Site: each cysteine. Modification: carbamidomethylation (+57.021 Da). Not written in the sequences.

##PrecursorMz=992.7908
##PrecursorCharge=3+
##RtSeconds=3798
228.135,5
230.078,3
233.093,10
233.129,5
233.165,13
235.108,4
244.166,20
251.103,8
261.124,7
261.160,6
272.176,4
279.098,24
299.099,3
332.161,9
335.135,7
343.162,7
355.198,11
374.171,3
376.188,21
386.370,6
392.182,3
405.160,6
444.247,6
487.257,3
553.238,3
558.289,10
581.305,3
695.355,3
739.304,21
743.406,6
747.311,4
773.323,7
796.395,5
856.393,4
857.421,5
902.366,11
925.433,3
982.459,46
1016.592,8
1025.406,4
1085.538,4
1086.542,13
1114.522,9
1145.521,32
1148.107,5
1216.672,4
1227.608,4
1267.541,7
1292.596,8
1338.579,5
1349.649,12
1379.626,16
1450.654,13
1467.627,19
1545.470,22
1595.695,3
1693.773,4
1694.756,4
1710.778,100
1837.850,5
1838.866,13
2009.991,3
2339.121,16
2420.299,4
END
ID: YDINDSMWLKPYASFYGETNHAEPK
P(correct): 0.99
Modifications: none
Error: +2.3 ppm
Explained intensity: 57%
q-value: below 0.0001
Measured neutral mass: 2975.351 Da
Stretches of unproven order: Y1-D2, N4-W8, P11-Y12, A22-E23, P24-K25
Peak identities:
y2 +PK	244.166
y4 +AE	444.247
y5 +H	581.305
y6 +N	695.355
y7 +T	796.395
y8 +E	925.433
y9 +G	982.459
y10 +Y	1145.521
y11 +F	1292.596
y12 +S	1379.626
y13 +A	1450.654
y15 +PY	1710.778
y16 +K	1838.866
y23^2	1349.649
b2 +YD	279.098
b3 +I	392.182
b8	1025.406
y3-H2O	355.198
b3-H2O	374.171
a2	251.103
internal-IN	228.135
internal-ND	230.078
internal-PY-CO	233.129
internal-YA	235.108
internal-PY	261.124
internal-PYA	332.161
internal-DIN	343.162
internal-SMW	405.160

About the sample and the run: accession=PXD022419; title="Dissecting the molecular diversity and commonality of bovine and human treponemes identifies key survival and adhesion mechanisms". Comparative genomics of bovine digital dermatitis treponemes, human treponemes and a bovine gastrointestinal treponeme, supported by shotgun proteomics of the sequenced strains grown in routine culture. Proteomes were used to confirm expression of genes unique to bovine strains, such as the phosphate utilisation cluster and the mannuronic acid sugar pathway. Sample conditions: organism: Treponema phagedenis; material: cell pellet. Protease for the digest: trypsin. These spectra were measured on Q Exactive.